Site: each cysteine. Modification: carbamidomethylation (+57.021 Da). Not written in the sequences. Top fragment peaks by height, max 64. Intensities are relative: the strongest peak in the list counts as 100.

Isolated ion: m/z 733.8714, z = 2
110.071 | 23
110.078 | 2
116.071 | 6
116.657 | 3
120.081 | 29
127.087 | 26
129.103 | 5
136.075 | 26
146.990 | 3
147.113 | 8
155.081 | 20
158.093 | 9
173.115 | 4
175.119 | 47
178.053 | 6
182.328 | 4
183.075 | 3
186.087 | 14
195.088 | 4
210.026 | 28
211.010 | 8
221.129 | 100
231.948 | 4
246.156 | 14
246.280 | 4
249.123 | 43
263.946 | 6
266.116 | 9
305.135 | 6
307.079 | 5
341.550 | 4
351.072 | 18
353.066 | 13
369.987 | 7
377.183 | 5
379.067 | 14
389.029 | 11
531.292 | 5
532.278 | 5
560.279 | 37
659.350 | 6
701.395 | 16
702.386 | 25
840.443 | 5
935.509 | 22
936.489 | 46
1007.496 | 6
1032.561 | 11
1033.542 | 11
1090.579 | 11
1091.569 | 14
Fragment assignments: a2+ = 221.129; y1+ = 175.119; y8+ = 936.489; b2+ = 249.123; Imm-F = 120.081; GP-CO internal = 127.087; y6+ = 702.386; Imm-H = 110.071; GP internal = 155.081; QG internal = 186.087; y10+ = 1090.579; y9+ = 1033.542; y1-NH3+ = 158.093; y4+ = 532.278; b3+ = 377.183; HG internal = 195.088
Suggested sequence: TFQGPPHGIQ[Deamidated]VER (moderate)
Precursor neutral mass: 1465.728 Da

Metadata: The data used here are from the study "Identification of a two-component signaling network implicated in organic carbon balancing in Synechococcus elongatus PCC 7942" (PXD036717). Material from Synechococcus elongatus PCC 7942 = FACHB-805 was analysed. The sample: strain: PCC 7942; material: cells; genotype: sucrose export strain (CscB-SPS); extract: streptavidin-enriched biotinylated proteins; comparison: CikB-APEX2 bait versus parent strain without fusion. Peptides were generated by digestion with trypsin. Spectra from Q Exactive. The peak lists were processed by MaxQuant, which moves fragments of known charge to their 1+ m/z.